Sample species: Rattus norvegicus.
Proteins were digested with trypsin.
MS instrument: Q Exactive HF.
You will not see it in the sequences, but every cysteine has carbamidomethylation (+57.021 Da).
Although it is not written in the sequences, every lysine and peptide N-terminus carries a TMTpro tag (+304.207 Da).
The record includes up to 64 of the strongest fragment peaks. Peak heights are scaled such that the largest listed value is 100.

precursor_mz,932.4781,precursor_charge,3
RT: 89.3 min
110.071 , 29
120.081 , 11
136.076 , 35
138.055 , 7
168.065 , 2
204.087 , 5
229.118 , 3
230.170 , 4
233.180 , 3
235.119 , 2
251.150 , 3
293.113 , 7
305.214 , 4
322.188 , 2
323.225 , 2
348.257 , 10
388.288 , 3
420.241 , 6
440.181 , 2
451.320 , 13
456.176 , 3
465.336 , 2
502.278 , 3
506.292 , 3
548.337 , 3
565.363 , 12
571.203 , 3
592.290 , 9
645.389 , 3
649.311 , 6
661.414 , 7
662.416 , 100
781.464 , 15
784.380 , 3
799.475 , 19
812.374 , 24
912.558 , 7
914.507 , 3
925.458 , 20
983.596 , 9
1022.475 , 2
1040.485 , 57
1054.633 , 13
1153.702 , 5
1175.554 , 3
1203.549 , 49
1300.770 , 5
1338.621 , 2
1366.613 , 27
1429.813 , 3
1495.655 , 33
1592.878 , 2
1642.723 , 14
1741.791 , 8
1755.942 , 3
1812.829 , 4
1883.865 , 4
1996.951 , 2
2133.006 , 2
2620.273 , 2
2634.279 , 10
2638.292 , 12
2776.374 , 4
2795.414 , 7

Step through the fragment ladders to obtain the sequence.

The precursor sits at m/z 932.4781 with charge 3+, so the neutral mass is 2794.412 Da.

From a start of water plus a proton (19.018), the y ions read from the C-terminal end:
y1 451.320: +432.302 = K(+304.21)
y2 565.363: +114.043 = N
y3 662.416: +97.053 = P
y4 799.475: +137.059 = H
y5 912.558: +113.083 = L/I
y6 983.596: +71.038 = A
y7 1054.633: +71.037 = A
y8 1153.702: +99.069 = V
y9 1300.770: +147.068 = F
y10 1429.813: +129.043 = E
y11 1592.878: +163.065 = Y
y12 1755.942: +163.064 = Y
Gap from the last y ion to MH+: 1039.48 = an unassigned stretch

In the b series, reading runs from the N-terminus and begins at a proton (1.007):
b1 420.241: +419.234 = D with the terminal +304.21
b3 592.290: +172.049 = a gap that could be D + G
b4 649.311: +57.021 = G
b5 812.374: +163.063 = Y
b6 925.458: +113.084 = L/I
b7 1040.485: +115.027 = D
b8 1203.549: +163.064 = Y
b9 1366.613: +163.064 = Y
b10 1495.655: +129.042 = E
b11 1642.723: +147.068 = F
b12 1741.791: +99.068 = V
b13 1812.829: +71.038 = A
b14 1883.865: +71.036 = A
b15 1996.951: +113.086 = L/I

Sequence with mass gaps: D[172.049 Da]GYLDYYEFVAALHPNK. Mass does not tell L from I, so L stands for either.

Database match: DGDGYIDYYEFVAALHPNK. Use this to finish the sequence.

GD weighs 172.048, for the gap of 172.049.
Total: 2794.410 Da calculated, 2794.412 Da from the precursor.

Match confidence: very high
Ions assigned: H immonium = 110.071, F immonium = 120.081, Y immonium = 136.076, internal ID = 229.118, internal HP = 235.119, internal LH = 251.150, internal YE = 293.113, cleaved tag = 305.214, internal ALH = 322.188, b1+ = 420.241, internal YEF = 440.181, y1+ = 451.320, internal YYE = 456.176, y2-NH3+ = 548.337, y2+ = 565.363, internal DYYE = 571.203, b3+ = 592.290, y3-NH3+ = 645.389, b4+ = 649.311, y3+ = 662.416, y4-H2O+ = 781.464, a5+ = 784.380, y4+ = 799.475, b5+ = 812.374, y5+ = 912.558, b6+ = 925.458, y6+ = 983.596, b7-H2O+ = 1022.475, b7+ = 1040.485, y7+ = 1054.633, y8+ = 1153.702, a8+ = 1175.554, b8+ = 1203.549, y9+ = 1300.770, a9+ = 1338.621, b9+ = 1366.613, y10+ = 1429.813, b10+ = 1495.655, y11+ = 1592.878, b11+ = 1642.723, b12+ = 1741.791, y12+ = 1755.942, b13+ = 1812.829, b14+ = 1883.865, b15+ = 1996.951, precursor+ = 2795.414